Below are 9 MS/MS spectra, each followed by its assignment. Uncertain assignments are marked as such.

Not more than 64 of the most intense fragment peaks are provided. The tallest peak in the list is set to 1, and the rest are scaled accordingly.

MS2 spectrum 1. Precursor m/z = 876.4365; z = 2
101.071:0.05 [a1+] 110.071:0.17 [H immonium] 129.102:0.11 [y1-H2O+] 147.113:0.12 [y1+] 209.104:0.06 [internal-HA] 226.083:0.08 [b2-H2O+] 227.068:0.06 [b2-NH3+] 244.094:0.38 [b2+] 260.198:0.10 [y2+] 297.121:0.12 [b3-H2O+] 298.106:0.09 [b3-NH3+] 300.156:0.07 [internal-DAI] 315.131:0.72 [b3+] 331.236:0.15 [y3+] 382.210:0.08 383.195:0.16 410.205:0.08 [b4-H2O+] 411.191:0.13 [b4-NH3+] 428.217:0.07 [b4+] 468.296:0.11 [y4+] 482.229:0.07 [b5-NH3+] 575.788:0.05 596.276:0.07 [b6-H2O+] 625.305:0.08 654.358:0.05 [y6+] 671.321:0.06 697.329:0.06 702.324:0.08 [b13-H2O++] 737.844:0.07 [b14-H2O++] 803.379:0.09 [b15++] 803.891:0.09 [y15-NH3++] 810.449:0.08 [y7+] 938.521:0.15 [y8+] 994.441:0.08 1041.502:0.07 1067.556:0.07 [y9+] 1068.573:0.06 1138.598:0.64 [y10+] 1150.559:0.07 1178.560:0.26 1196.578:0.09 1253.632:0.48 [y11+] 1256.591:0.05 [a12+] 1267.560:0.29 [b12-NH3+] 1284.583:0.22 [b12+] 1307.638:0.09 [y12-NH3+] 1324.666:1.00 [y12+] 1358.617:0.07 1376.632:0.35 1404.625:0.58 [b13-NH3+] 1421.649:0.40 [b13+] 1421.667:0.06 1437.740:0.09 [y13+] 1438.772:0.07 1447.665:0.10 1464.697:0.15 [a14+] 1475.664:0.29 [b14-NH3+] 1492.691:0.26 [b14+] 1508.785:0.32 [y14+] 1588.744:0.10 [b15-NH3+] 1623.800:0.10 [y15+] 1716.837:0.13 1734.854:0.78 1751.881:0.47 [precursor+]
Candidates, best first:
1. QDAIADAEQRGEHALK (0.99)
Precursor error: -0.8 ppm | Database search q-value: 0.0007

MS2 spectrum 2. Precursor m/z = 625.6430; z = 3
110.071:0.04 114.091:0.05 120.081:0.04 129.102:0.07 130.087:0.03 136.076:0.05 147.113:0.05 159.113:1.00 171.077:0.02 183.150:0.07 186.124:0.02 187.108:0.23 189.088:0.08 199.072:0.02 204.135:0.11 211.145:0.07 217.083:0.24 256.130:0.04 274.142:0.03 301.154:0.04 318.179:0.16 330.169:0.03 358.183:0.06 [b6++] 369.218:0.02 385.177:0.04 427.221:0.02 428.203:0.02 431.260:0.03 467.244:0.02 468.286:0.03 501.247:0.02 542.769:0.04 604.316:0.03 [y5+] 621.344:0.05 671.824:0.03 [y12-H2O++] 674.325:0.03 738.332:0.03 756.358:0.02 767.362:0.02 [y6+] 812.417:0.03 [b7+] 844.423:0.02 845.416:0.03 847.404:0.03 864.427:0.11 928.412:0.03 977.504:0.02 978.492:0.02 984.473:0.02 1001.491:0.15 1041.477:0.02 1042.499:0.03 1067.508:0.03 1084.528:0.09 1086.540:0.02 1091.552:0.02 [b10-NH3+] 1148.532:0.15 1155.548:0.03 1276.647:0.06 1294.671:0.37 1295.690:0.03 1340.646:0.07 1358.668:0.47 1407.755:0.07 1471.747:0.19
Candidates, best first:
1. KEEKAEPPQAM[Dioxidation]NALMR (0.35)

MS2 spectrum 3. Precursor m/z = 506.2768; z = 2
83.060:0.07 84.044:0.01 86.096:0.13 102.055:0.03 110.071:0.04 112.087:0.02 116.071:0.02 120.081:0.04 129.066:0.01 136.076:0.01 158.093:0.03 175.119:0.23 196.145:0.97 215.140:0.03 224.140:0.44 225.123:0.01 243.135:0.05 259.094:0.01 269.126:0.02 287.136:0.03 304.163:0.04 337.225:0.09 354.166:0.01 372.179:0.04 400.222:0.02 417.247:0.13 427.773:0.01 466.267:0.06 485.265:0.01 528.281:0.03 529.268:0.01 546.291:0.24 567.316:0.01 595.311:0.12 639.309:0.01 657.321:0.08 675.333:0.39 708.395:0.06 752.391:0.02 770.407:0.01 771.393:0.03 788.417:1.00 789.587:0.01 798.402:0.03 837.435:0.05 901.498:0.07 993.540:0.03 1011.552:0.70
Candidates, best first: no reliable match

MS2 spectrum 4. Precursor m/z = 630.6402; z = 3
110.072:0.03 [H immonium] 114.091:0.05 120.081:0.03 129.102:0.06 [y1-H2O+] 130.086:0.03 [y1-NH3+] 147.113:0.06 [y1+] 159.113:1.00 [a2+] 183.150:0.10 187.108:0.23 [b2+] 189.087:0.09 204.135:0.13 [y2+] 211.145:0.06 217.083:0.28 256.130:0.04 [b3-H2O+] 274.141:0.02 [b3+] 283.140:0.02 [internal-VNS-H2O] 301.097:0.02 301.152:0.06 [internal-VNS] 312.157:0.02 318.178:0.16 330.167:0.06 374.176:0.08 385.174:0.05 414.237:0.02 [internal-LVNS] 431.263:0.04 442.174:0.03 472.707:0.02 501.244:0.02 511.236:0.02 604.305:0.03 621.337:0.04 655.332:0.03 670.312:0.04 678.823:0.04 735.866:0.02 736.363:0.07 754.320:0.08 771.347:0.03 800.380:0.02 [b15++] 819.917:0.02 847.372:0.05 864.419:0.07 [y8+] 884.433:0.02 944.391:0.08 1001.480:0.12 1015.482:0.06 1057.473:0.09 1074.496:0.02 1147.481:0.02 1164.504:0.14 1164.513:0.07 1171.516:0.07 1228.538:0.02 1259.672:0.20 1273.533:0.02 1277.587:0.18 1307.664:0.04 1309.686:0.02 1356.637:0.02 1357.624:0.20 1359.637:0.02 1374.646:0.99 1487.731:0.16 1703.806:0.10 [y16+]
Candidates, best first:
1. SVSGPQ[Ammonia-loss]GHHRSC[Carbamidomethyl]LVNSGK (0.30)

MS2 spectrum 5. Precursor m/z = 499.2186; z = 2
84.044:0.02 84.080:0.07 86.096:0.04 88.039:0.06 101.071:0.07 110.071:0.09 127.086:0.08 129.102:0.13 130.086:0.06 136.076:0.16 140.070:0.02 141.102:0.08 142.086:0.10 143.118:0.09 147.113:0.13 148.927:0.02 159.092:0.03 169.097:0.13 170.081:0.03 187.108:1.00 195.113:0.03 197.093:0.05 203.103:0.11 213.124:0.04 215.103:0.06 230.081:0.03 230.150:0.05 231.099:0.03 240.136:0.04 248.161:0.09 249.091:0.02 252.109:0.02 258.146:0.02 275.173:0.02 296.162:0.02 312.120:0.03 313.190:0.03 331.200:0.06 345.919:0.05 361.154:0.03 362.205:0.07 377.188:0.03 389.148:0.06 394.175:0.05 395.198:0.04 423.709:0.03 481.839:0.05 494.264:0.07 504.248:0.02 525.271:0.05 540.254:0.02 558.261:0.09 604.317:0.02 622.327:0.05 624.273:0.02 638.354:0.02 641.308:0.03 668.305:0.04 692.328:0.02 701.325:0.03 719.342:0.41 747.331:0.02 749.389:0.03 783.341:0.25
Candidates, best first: no peptide assigned

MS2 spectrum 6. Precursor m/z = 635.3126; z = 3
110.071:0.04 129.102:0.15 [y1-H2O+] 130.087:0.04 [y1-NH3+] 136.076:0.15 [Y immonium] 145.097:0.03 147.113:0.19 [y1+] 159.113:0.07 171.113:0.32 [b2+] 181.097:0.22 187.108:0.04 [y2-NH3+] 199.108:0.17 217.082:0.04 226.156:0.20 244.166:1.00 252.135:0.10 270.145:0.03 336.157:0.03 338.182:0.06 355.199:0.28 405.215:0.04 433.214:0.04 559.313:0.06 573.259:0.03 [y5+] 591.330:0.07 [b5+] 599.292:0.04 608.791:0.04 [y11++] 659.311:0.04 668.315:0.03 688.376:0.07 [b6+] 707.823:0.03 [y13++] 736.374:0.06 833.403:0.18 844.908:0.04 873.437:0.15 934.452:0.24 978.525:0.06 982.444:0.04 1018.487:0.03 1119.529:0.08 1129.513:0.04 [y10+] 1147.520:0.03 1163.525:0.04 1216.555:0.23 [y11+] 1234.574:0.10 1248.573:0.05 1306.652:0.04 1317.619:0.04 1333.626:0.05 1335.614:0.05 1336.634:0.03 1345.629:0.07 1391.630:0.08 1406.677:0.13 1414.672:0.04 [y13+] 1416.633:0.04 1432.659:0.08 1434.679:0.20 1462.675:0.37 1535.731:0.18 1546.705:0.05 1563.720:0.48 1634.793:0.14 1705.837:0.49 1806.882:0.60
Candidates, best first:
1. GLRYTPSSRQANQ[Ammonia-loss]EEGK (0.15)
2. GLRYTPSSRQAN[Ammonia-loss]QEEGK (0.10)
3. GLRYTPSSRQ[Ammonia-loss]ANQEEGK (0.10)

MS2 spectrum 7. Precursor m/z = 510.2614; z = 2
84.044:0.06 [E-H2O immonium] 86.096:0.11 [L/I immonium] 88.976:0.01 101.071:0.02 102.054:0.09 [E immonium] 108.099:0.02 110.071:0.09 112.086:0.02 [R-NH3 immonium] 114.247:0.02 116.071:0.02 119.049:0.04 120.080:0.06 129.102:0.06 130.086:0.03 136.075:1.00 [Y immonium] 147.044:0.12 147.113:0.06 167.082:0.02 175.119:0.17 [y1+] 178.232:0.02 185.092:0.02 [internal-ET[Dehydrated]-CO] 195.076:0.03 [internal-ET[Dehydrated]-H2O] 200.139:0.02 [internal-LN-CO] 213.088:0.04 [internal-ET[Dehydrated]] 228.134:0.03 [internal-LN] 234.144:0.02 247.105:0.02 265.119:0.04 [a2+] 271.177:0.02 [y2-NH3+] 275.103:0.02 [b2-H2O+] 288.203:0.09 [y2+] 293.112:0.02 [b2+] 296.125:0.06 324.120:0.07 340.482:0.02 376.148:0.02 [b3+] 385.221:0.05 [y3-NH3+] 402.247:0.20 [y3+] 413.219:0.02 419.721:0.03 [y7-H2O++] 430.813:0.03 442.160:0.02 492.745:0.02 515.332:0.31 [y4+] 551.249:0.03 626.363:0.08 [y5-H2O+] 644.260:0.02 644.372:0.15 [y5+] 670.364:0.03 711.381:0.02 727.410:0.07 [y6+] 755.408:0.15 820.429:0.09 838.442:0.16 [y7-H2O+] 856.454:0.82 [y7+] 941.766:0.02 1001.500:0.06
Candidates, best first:
1. YET[Dehydrated]ELNLR (0.80)
2. YE[Dehydrated]TELNLR (0.05)

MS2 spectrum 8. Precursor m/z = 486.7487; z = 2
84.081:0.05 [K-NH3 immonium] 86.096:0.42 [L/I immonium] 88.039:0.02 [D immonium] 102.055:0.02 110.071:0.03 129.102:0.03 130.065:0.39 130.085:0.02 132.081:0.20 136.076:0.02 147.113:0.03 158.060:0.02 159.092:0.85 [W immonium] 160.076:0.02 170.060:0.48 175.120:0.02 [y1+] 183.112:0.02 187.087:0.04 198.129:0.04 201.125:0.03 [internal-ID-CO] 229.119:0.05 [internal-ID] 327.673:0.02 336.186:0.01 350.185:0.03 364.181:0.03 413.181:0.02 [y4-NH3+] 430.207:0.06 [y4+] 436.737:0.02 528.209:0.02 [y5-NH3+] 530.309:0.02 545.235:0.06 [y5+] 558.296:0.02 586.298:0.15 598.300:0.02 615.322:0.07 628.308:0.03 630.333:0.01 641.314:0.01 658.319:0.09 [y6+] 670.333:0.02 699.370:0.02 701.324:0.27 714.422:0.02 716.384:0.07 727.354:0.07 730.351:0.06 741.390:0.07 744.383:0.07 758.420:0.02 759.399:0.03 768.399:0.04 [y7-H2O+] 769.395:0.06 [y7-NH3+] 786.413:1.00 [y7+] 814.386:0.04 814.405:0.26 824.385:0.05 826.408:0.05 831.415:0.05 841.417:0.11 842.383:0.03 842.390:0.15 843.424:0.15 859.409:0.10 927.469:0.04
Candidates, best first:
1. WKIDGSE[Dehydrated]R (0.55)
2. WKIDGS[Dehydrated]ER (0.35)

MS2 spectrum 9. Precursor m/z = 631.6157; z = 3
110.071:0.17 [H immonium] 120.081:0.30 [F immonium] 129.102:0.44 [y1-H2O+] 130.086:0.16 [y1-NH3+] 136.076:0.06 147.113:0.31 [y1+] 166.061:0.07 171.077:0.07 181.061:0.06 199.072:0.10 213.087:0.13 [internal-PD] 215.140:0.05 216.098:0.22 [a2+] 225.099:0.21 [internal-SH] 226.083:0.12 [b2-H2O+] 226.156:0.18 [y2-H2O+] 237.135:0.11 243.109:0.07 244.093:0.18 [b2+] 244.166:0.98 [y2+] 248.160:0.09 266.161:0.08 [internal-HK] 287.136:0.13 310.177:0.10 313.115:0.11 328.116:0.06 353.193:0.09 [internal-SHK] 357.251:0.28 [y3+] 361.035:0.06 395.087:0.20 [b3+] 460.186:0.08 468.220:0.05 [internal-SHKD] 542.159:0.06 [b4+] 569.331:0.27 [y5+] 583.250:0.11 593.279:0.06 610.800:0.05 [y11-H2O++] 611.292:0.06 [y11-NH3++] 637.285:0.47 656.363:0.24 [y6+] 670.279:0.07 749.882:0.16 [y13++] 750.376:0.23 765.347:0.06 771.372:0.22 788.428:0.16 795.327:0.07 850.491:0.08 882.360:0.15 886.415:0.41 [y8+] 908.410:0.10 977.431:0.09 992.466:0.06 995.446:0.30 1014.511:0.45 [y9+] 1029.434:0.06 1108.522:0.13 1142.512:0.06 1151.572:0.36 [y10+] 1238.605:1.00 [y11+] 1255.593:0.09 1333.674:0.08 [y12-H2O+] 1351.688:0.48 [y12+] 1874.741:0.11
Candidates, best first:
1. NEC[Trioxidation]FLSHKDDSPDLPK (0.90)
Precursor error: -0.3 ppm | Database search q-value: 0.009

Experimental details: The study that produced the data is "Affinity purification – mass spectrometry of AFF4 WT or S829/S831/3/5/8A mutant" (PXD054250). Source species: Homo sapiens. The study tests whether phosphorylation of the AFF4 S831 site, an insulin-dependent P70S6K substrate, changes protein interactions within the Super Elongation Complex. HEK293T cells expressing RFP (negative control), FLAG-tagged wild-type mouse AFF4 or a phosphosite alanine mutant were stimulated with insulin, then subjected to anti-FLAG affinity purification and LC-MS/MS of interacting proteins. Proteins were digested with trypsin. MS used: Orbitrap Fusion Lumos. Note that fragments of known charge are reported as if singly charged.